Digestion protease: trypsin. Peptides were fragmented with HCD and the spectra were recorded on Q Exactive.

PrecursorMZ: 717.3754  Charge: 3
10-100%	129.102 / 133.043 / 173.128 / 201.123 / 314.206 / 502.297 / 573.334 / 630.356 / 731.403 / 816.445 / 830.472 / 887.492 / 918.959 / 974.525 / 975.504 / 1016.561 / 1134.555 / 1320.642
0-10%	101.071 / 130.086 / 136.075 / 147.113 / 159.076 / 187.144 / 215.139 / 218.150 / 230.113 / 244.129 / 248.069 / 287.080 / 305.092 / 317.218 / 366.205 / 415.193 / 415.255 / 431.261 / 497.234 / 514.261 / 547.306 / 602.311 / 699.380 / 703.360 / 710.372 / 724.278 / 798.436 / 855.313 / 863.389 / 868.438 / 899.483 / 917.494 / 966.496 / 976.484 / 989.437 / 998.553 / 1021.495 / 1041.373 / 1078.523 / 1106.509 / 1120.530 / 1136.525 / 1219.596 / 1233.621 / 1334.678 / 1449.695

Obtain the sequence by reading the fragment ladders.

Precursor m/z 717.3754 at 3+ works out to 2149.104 Da neutral mass.

In the y series, reading runs from the C-terminus and begins at water plus a proton (19.018):
y1 147.113: +128.095 = K
y2 218.150: +71.037 = A
y3 317.218: +99.068 = V
y4 431.261: +114.043 = N
y5 502.297: +71.036 = A
y? 630.356: +128.059 = a gap consistent with Q, or A + G
y? 731.403: +101.047 = T
y? 830.472: +99.069 = V
y? 887.492: +57.020 = G
y? 974.525: +87.033 = S
y? 1134.555: +160.030 = C(+57.02)
y? 1233.621: +99.066 = V
y? 1334.678: +101.057 = T
y? 1449.695: +115.017 = D
Delta mass, final y ion to intact peptide (MH+): 700.42 = a gap that this step does not resolve

The b series is read from the N-terminus and starts from a proton (1.007):
b2 201.123: +200.116 = a gap consistent with L/I + S, or T + V
b3 314.206: +113.083 = L/I
b4 415.255: +101.049 = T
b? 816.445: +401.190 = a gap that this step does not resolve
b? 917.494: +101.049 = T
b? 1016.561: +99.067 = V
b? 1320.642: +304.081 = a gap that this step does not resolve

Joining the ladders at b 415.255 and y 1449.695: 286.17 = a gap that this step does not resolve

What the steps support is [200.116 Da]LT[286.17 Da]DTVC[Carbamidomethyl]SGVT[128.059 Da]ANVAK; they leave the rest open. Each L may be isoleucine.

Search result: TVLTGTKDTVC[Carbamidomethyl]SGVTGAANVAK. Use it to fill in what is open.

200.116 = TV (calculated 200.116)
286.17 = GTK (calculated 286.164)
128.059 = GA (calculated 128.059)
Its calculated mass is 2149.105 Da, and the precursor gives 2149.104.

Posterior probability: 99%
What each peak is:
- y_1-H2O, 129.102
- y_1-NH3, 130.086
- imm C(cam), 133.043
- y_1, 147.113
- internal TG, 159.076
- a_2, 173.128
- internal LT-CO, 187.144
- b_2, 201.123
- internal LT, 215.139
- y_2, 218.150
- internal TGA, 230.113
- internal KD, 244.129
- internal C[Carbamidomethyl]S, 248.069
- internal C[Carbamidomethyl]SG-H2O, 287.080
- internal C[Carbamidomethyl]SG, 305.092
- b_3, 314.206
- y_3, 317.218
- y_8 2+, 366.205
- b_4, 415.255
- y_4, 431.261
- y_5, 502.297
- y_7, 630.356
- y_8, 731.403
- b_8-H2O, 798.436
- b_8, 816.445
- y_9, 830.472
- y_18 2+, 868.438
- y_10, 887.492
- b_9-H2O, 899.483
- b_9, 917.494
- y_19 2+, 918.959
- y_20-H2O 2+, 966.496
- y_11, 974.525
- y_20 2+, 975.504
- b_10-H2O, 998.553
- b_10, 1016.561
- y_12, 1134.555
- y_13, 1233.621
- b_13, 1320.642
- y_14, 1334.678
- y_15, 1449.695